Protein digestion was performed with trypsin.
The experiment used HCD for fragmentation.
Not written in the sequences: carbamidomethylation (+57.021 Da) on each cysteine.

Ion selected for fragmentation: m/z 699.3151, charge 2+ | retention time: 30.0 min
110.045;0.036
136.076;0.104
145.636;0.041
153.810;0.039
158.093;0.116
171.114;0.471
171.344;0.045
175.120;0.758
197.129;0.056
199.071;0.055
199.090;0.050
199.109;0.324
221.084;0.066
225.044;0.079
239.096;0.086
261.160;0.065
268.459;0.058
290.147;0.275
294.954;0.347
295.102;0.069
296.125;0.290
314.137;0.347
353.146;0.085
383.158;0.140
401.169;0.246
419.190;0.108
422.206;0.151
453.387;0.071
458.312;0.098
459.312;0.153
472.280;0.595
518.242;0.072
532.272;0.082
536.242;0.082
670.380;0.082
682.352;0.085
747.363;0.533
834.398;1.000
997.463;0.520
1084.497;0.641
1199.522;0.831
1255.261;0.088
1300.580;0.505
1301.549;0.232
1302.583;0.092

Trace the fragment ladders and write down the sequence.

The 2+ precursor ion, m/z 699.3151, has neutral mass 1396.616 Da.

y ladder (C-terminus first), start = water + proton (19.018):
y1 175.120: +156.102 = R
y2 290.147: +115.027 = D
y3 419.190: +129.043 = E
y4 532.272: +113.082 = L/I
y6 747.363: +215.091 = maybe N + T, or Q + S; order not shown
y7 834.398: +87.035 = S
y8 997.463: +163.065 = Y
y9 1084.497: +87.034 = S
y10 1199.522: +115.025 = D
y11 1300.580: +101.058 = T
Between the last y ion and the whole peptide (MH+): 97.04 = P

The b series goes from the N-terminus, and its starting value is a proton (1.007):
b2 199.109: +198.102 = maybe P + T; order not shown
b3 314.137: +115.028 = D
b4 401.169: +87.032 = S

Partial sequence: PTDSYS{215.091}LEDR. L is written for L/I.

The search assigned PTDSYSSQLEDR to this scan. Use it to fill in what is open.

215.091 Da is SQ, whose residues add up to 215.091.
Whole peptide: calculated 1396.611 Da, measured 1396.616.

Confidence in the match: confident, 99%
Explained peaks: 136.08 [Y immonium]; 158.09 [y(1)-NH3]; 171.11 [a(2)]; 175.12 [y(1)]; 199.11 [b(2)]; 290.15 [y(2)]; 296.13 [b(3)-H2O]; 314.14 [b(3)]; 383.16 [b(4)-H2O]; 401.17 [b(4)]; 419.19 [y(3)]; 532.27 [y(4)]; 747.36 [y(6)]; 834.40 [y(7)]; 997.46 [y(8)]; 1084.50 [y(9)]; 1199.52 [y(10)]; 1300.58 [y(11)]